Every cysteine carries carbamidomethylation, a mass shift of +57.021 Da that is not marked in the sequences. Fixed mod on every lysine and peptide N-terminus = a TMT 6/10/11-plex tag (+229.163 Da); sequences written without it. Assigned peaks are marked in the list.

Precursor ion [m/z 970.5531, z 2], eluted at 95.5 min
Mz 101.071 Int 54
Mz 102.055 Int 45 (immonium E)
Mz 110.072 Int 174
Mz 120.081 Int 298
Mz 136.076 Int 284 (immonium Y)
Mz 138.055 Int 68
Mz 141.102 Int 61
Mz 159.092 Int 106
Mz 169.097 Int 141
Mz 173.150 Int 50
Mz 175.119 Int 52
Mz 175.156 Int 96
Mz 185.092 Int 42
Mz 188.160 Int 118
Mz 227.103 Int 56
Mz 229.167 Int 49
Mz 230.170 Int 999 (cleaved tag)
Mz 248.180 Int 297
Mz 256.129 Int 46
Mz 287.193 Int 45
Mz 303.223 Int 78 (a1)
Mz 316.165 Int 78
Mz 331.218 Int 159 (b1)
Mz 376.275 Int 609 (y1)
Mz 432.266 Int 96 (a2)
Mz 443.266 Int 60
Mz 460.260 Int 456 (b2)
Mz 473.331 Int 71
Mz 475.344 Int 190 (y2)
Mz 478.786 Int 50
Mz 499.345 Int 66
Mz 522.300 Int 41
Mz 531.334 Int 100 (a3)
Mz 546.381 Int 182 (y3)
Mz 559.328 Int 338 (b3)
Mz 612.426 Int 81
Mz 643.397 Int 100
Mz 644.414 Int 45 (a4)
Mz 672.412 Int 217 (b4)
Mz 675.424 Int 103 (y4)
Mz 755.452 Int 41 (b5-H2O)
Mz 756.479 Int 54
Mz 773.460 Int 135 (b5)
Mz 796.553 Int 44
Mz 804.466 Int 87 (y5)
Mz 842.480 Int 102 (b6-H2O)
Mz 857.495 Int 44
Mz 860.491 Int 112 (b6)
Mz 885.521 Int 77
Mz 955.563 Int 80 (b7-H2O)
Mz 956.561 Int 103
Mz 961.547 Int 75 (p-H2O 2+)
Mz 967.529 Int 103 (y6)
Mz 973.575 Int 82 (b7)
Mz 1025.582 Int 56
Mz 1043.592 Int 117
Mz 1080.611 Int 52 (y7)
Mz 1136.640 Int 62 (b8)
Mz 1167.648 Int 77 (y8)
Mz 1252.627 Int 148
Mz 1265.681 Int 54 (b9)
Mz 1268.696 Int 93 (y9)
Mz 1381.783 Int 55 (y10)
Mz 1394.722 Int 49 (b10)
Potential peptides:
1) TEVLTSLYEEAVK	99%
Elemental formula: C82[13C]8H148N16[15N]2O28
Error: -0.2 ppm
Intensity explained: 64%
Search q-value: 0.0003
From protein: Alpha-2-macroglobulin (A2M, Q7SIH1)
Taxon: Bos taurus
Order taken from the database: none

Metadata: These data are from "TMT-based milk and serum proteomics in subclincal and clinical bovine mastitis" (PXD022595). Organism of origin: Bos taurus. Experimental condition: material: serum. Enzymatic digestion was performed using trypsin. Acquisition was done on Q Exactive.